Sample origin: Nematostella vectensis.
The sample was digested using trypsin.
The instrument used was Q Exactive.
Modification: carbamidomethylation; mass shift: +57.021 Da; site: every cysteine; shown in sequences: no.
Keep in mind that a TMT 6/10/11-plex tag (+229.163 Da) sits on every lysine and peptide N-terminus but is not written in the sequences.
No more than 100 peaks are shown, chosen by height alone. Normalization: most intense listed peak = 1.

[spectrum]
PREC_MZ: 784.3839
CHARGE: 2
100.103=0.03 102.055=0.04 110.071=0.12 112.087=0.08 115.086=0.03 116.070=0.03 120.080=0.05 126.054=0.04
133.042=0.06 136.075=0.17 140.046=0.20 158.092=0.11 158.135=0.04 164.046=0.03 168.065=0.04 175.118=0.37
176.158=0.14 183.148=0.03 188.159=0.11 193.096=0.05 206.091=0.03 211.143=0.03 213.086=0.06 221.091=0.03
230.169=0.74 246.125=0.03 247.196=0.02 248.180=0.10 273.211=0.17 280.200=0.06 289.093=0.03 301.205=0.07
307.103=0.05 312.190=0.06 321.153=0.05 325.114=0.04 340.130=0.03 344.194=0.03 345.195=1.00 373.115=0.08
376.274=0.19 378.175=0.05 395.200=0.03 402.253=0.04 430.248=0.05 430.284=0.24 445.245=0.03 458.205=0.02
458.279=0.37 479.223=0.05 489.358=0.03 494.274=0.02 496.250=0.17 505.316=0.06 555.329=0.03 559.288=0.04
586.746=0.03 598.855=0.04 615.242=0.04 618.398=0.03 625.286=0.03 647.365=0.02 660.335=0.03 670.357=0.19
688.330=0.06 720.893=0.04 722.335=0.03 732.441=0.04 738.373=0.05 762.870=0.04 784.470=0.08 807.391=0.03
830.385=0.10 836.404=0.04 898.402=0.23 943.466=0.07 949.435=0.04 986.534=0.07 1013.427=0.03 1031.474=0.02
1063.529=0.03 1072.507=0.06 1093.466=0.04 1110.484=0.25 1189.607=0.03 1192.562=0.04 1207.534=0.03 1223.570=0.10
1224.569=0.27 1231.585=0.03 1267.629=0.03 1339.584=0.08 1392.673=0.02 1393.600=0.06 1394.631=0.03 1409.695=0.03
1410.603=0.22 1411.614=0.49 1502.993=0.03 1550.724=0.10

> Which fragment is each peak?
102.055 imm(E)
112.087 imm(R-NH3)
133.042 imm(C(cam))
136.075 imm(Y)
158.092 y1-NH3
175.118 y1
183.148 internal IP-CO
193.096 internal GY-CO
211.143 internal IP
213.086 internal PD
221.091 internal GY
230.169 tag ion
321.153 y2-NH3
345.195 b1
373.115 internal PDC
378.175 y3-NH3
395.200 y3
430.284 a2
458.279 b2
479.223 y4-NH3
496.250 y4
555.329 b3
615.242 internal PDCLE
625.286 y5
670.357 b4
738.373 y6
830.385 b5
898.402 y7
943.466 b6
1013.427 y8
1072.507 b7
1093.466 y9-NH3
1110.484 y9
1223.570 y10

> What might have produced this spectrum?
DIPDCLETGYR (prob. 99%)

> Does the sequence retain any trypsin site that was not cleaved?
None present.

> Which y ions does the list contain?
y1, y3, y4, y5, y6, y7, y8, y9 and y10.

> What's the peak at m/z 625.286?
The peak at m/z 625.286 is assigned to y5, which represents the last 5 residues (ETGYR), charge 1+.